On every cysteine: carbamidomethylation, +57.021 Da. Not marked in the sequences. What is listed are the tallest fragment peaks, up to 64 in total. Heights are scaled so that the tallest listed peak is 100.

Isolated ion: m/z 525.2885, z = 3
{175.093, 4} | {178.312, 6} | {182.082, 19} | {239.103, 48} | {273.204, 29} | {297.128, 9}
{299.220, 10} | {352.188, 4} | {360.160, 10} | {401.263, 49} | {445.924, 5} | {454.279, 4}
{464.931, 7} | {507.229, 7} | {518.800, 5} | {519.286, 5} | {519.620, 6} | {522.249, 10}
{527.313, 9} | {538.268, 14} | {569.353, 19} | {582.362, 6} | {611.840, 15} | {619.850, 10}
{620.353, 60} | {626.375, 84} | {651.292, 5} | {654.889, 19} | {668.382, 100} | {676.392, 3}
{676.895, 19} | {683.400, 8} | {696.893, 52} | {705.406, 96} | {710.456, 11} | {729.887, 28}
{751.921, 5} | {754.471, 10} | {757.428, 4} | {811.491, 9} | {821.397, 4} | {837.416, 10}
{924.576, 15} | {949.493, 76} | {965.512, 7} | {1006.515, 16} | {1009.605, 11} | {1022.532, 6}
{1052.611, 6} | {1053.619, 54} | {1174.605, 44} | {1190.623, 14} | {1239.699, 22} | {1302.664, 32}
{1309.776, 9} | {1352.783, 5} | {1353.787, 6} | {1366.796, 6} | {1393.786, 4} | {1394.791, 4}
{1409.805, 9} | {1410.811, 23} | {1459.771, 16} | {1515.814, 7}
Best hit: VRQAPGKGLEWIGY - 99%
PTMs: none
Calculated mass: 1572.8413 Da
Explained intensity: 85%
Bonds covered: 12 of 13
Observed mass: 1572.844 Da
Order not shown by the fragments: A4-P5
Peak identities: 668.382 [b12^2], 705.406 [c13^2], 626.375 [c6], 949.493 [z8], 620.353 [c11^2], 1053.619 [c10], 696.893 [b13^2], 401.263 [c3], 239.103 [y2], 1174.605 [z11], 1302.664 [z12], 273.204 [c2], 729.887 [z13^2], 1239.699 [c11], 182.082 [y1], 569.353 [c5], 676.895 [c12^2], 1459.771 [z13+1], 1006.515 [z9], 611.840 [b11^2], 924.576 [c9], 1190.623 [y11], 538.268 [y4], 837.416 [y7], 522.249 [z4], 754.471 [c7], 527.313 [c10^2], 1409.805 [c13], 811.491 [c8], 965.512 [y8], 1052.611 [c10-1], 1353.787 [c12+i], 1022.532 [y9], 519.620 [precursor-18^3+i], 651.292 [z5], 518.800 [b10^2], 1352.783 [c12], 519.286 [precursor-18^3], 821.397 [z7], 352.188 [y3], 454.279 [b9^2]

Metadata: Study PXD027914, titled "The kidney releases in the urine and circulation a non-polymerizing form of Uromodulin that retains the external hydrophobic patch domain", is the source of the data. Species: Homo sapiens. Recorded for this sample: method: Orbitrap Fusion Lumos, chymotrypsin digest, EThcD. The digest was prepared with chymotrypsin. How were the ions fragmented? By EThcD.